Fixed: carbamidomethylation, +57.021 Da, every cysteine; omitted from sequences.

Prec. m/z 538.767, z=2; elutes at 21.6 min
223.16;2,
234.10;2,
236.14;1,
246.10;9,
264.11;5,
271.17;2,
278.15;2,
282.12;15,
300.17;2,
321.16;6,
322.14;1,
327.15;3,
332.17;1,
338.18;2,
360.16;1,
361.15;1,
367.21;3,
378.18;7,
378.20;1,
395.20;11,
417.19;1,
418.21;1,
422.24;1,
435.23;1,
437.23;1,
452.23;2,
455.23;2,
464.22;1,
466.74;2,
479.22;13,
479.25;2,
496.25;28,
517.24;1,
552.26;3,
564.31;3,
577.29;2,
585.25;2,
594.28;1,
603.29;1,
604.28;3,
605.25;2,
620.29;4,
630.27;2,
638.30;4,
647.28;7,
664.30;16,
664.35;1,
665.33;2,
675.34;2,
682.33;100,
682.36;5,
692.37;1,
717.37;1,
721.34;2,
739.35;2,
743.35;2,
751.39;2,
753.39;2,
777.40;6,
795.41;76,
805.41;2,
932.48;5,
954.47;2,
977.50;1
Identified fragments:
| m/z | ion |
|---|---|
| 264.11 | b3-H2O |
| 282.12 | b3 |
| 321.16 | y2-NH3 |
| 322.14 | TGY internal |
| 338.18 | y2 |
| 367.21 | a4 |
| 378.18 | y3-NH3 |
| 395.20 | b4 |
| 437.23 | HLW internal |
| 466.74 | y7++ |
| 479.22 | y4-NH3 |
| 496.25 | y4 |
| 682.33 | b6 |
| 721.34 | b7-H2O |
| 739.35 | b7 |
| 777.40 | y6-H2O |
| 795.41 | y6 |
| 932.48 | y7 |
Likeliest peptide: GSHLWTGYR, confident
Mods: none | Calculated monoisotopic mass: 1075.5199 Da | Matched intensity: 71%

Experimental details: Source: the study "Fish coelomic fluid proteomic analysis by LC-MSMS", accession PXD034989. Enzymatic digestion was performed using trypsin. Mass spectrometer used: timsTOF Pro.